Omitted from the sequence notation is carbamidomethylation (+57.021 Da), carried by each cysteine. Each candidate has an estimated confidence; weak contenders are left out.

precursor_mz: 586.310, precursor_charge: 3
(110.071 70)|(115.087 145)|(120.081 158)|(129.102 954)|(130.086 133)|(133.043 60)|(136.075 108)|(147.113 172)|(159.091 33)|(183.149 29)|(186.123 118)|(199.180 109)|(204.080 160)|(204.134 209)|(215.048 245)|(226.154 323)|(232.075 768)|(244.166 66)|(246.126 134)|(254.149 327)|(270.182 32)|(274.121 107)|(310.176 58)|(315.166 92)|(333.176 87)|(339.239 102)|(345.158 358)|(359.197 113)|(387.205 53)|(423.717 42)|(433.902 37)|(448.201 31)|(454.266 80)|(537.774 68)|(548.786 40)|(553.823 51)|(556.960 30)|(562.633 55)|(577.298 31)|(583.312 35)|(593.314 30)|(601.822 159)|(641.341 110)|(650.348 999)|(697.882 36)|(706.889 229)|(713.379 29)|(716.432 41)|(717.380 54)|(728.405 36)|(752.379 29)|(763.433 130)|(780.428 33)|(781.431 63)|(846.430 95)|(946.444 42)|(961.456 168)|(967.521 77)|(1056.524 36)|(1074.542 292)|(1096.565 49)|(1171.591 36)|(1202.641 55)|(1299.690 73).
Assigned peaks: y1-H2O 129.102, y1-NH3 130.086, immonium C(cam) 133.043, y1 147.113, y2-H2O 186.123, a2 204.080, y2 204.134, PK internal 226.154, b2 232.075, CL-CO internal 246.126, CL internal 274.121, y3-H2O 315.166, y3 333.176, LPK internal 339.239, b3 345.158, y6++ 359.197, CLL internal 387.205, y7++ 423.717, y4 448.201, PKLD internal 454.266, y9++ 537.774, y14+++ 562.633, y10-NH3++ 593.314, y10++ 601.822, y11-H2O++ 641.341, y11++ 650.348, y12-H2O++ 697.882, y12++ 706.889, y13++ 763.433, y7 846.430, y8 961.456, y9-H2O 1056.524, y9 1074.542, y10 1202.641, y11 1299.690
Putative peptide: ACLLPKLDELRDEGK
Est. probability: 90%
Also possible: none found
Modified residues: only the fixed ones; Formula: C75H129N21O25S; Calculated mass: 1755.9189 Da; Share of listed intensity explained: 76%; Organism: Homo sapiens; Residues whose order the peaks leave open: L10-R11

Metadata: This sample is of Homo sapiens origin. Sample details: material: urine; clinical group: healthy; extract: protein fraction (ultrafiltration retentate, digested); fraction: fraction 7-9; method: LC-MS/MS, Q Exactive. These are HCD spectra.